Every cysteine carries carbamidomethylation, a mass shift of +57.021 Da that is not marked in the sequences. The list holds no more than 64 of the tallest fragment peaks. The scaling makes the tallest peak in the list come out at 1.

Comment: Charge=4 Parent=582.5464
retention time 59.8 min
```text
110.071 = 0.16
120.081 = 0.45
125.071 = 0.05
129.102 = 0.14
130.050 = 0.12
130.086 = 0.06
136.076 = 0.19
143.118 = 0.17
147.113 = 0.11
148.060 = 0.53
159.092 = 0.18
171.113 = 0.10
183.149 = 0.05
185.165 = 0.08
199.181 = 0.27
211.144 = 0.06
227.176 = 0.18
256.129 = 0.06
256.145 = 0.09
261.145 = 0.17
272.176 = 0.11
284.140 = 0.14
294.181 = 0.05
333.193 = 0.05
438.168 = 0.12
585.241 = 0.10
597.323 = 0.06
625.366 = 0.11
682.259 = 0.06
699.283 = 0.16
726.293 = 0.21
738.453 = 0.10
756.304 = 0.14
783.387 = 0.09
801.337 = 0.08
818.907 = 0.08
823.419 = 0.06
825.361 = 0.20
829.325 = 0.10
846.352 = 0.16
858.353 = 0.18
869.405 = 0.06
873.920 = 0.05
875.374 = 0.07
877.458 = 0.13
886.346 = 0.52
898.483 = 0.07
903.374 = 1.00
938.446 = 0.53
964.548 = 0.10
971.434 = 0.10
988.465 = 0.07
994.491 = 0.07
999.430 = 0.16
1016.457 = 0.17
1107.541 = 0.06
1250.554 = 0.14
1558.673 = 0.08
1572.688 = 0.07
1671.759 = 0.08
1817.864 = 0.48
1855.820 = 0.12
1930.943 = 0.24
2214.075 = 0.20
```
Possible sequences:
1) IPWIAASEHEDNPELHEVLK (very strong)
Modified residues: none
Chemical formula: C105H159N27O33
Mass error: -1.2 ppm
Cleavages seen: 9 of 19
Neutral mass: 2326.156 Da
Interpreted peaks:
```text
110.071 = 0.16 [imm. H]
120.081 = 0.45 [n/a]
125.071 = 0.05 [n/a]
129.102 = 0.14 [y1-H2O]
130.050 = 0.12 [n/a]
130.086 = 0.06 [y1-NH3]
136.076 = 0.19 [n/a]
143.118 = 0.17 [n/a]
147.113 = 0.11 [y1]
148.060 = 0.53 [n/a]
159.092 = 0.18 [imm. W]
171.113 = 0.10 [n/a]
183.149 = 0.05 [a2]
185.165 = 0.08 [n/a]
199.181 = 0.27 [n/a]
211.144 = 0.06 [b2]
227.176 = 0.18 [n/a]
256.129 = 0.06 [n/a]
256.145 = 0.09 [n/a]
261.145 = 0.17 [n/a]
272.176 = 0.11 [n/a]
284.140 = 0.14 [n/a]
294.181 = 0.05 [n/a]
333.193 = 0.05 [n/a]
438.168 = 0.12 [n/a]
585.241 = 0.10 [n/a]
597.323 = 0.06 [n/a]
625.366 = 0.11 [y5]
682.259 = 0.06 [n/a]
699.283 = 0.16 [n/a]
726.293 = 0.21 [n/a]
738.453 = 0.10 [y6]
756.304 = 0.14 [n/a]
783.387 = 0.09 [n/a]
801.337 = 0.08 [n/a]
818.907 = 0.08 [n/a]
823.419 = 0.06 [n/a]
825.361 = 0.20 [n/a]
829.325 = 0.10 [n/a]
846.352 = 0.16 [n/a]
858.353 = 0.18 [n/a]
869.405 = 0.06 [n/a]
873.920 = 0.05 [y15²⁺]
875.374 = 0.07 [n/a]
877.458 = 0.13 [n/a]
886.346 = 0.52 [n/a]
898.483 = 0.07 [n/a]
903.374 = 1.00 [n/a]
938.446 = 0.53 [n/a]
964.548 = 0.10 [y8]
971.434 = 0.10 [n/a]
988.465 = 0.07 [n/a]
994.491 = 0.07 [n/a]
999.430 = 0.16 [n/a]
1016.457 = 0.17 [n/a]
1107.541 = 0.06 [y19²⁺]
1250.554 = 0.14 [n/a]
1558.673 = 0.08 [n/a]
1572.688 = 0.07 [b14-NH3]
1671.759 = 0.08 [n/a]
1817.864 = 0.48 [y16]
1855.820 = 0.12 [n/a]
1930.943 = 0.24 [y17]
2214.075 = 0.20 [y19]
```

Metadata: Digest: trypsin. Acquired on Orbitrap Exploris 480.